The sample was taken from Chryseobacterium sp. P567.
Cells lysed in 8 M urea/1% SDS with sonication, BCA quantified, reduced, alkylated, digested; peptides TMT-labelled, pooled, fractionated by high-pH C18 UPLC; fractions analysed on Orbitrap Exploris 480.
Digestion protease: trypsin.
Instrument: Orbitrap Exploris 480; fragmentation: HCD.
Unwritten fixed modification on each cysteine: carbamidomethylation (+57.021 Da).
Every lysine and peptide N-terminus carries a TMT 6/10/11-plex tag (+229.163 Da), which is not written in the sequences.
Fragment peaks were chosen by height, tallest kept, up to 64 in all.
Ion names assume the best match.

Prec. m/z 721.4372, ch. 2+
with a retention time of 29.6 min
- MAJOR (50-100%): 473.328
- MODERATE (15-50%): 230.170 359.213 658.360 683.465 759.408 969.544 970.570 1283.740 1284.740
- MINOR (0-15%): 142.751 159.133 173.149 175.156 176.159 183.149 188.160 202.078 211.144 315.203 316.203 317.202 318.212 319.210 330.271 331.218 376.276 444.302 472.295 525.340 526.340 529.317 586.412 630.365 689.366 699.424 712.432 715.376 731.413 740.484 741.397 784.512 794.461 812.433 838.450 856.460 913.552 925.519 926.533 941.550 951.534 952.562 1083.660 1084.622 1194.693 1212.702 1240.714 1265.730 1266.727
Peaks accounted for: internal PL-CO 183.149; internal PL 211.144; cleaved tag 230.170; a1 331.218; b1 359.213; y1 376.276; a2 444.302; b2 472.295; y2 473.328; b3 529.317; y3 586.412; a4 630.365; b4 658.360; y4 683.465; parent-H2O^2 712.432; a5 731.413; b5-H2O 741.397; b5 759.408; y5 784.512; b6-H2O 838.450; b6 856.460; y6 913.552; a7 941.550; b7-H2O 951.534; y7-H2O 952.562; b7 969.544; y7 970.570; y8 1083.660
ID: ELGETPLPK 99%
Modifications: only the fixed ones
Molecular formula: C60[13C]8H114N12[15N]2O19
Monoisotopic mass: 1440.8594 Da
Mass error: +0.3 ppm
Intensity explained: 78%
Backbone bonds with an ion: 8 of 8
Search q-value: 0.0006
Neutral mass: 1440.860 Da
Stretches of unproven order: none